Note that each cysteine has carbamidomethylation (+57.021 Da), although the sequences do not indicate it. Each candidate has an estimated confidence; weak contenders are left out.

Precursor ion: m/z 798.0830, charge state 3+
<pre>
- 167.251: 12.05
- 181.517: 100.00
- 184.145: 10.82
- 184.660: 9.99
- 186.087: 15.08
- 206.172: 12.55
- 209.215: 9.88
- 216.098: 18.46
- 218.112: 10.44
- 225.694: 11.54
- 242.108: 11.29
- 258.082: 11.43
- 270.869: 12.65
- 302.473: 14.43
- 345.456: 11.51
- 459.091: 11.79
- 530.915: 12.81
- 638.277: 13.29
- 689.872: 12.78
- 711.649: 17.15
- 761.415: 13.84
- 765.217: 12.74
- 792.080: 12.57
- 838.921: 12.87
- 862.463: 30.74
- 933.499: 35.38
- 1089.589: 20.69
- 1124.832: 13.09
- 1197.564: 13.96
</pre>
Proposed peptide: FPPEKVDEIFTGVATAETTLAR - 60%; another sequence or form - 40%
Measured neutral mass: 2391.227 Da
Ions assigned: 761.415 is y7; 862.463 is y8; 933.499 is y9; 1089.589 is y11; 838.921 is y16-H2O++; 792.080 is parent-H2O+++

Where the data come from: Sample organism: Chlamydomonas reinhardtii. Conditions of this sample: strain: CC-4422 (dhc1b-3, mt+); genotype: dhc1b-3 temperature-sensitive dynein-2 heavy chain mutant; material: cilia; treatment: 34 °C for 10 hours, in situ DSSO cross-linking; medium: Tris-acetate-phosphate (TAP); extract: DSSO cross-linked peptides, size exclusion chromatography fraction; fraction: SEC C4. The digestion used trypsin. Source instrument: Orbitrap Eclipse.